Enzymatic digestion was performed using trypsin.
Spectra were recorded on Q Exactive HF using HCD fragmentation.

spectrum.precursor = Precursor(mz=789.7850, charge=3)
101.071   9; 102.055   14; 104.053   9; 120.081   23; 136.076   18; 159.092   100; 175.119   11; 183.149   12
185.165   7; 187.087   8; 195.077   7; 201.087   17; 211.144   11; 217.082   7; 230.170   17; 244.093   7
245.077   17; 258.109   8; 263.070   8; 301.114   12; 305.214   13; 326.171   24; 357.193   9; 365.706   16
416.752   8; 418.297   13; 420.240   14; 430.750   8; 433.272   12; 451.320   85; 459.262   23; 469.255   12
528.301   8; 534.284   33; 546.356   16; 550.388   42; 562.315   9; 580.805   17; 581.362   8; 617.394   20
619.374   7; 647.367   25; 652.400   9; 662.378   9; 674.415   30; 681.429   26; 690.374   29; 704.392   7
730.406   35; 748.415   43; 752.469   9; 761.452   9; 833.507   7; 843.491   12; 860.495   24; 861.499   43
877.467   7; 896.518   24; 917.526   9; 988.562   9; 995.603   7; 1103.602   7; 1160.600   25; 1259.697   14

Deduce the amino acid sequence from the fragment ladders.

Converting the precursor at m/z 789.7850 (3+) to neutral mass gives 2366.333 Da.

Reading the y ions from the C-terminus, with water plus a proton (19.018) as the start:
y1 451.320: +432.302 = K(+304.21)
y2 550.388: +99.068 = V
y3 681.429: +131.041 = M
y4 752.469: +71.040 = A
y6 896.518: +144.049 = maybe G + S; order not shown
Subtracting the last y ion from MH+: 1470.82 = a gap, left open

b series, read from the N-terminus, beginning at a proton (1.007):
b1 433.272: +432.265 = Q with the terminal +304.21
b2 546.356: +113.084 = L/I
b3 617.394: +71.038 = A
b4 674.415: +57.021 = G
b5 860.495: +186.080 = W
b6 917.526: +57.031 = G
b7 988.562: +71.036 = A
b9 1160.600: +172.038 = maybe D + G; order not shown

Joining the ladders at b 1160.600 and y 896.518: 311.23 = a gap, left open

Sequence with mass gaps: [TMTpro]-QLAGWGA<172.038><311.23><144.049>AMVK[TMTpro]. L stands for leucine or isoleucine, which have the same mass.

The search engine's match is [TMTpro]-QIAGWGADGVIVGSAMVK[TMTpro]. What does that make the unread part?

172.038: DG, 172.048 by calculation
311.23: VIV, 311.221 by calculation
144.049: GS, 144.053 by calculation
The peptide's calculated mass is 2366.328 Da.

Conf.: confident
Ion assignments: 101.071 (immonium Q) | 104.053 (immonium M) | 159.092 (immonium W) | 244.093 (int. GAD) | 301.114 (int. GADG) | 305.214 (cleaved tag) | 433.272 (b(1)) | 451.320 (y(1)) | 546.356 (b(2)) | 550.388 (y(2)) | 617.394 (b(3)) | 674.415 (b(4)) | 681.429 (y(3)) | 752.469 (y(4)) | 860.495 (b(5)) | 896.518 (y(6)) | 917.526 (b(6)) | 988.562 (b(7)) | 1160.600 (b(9))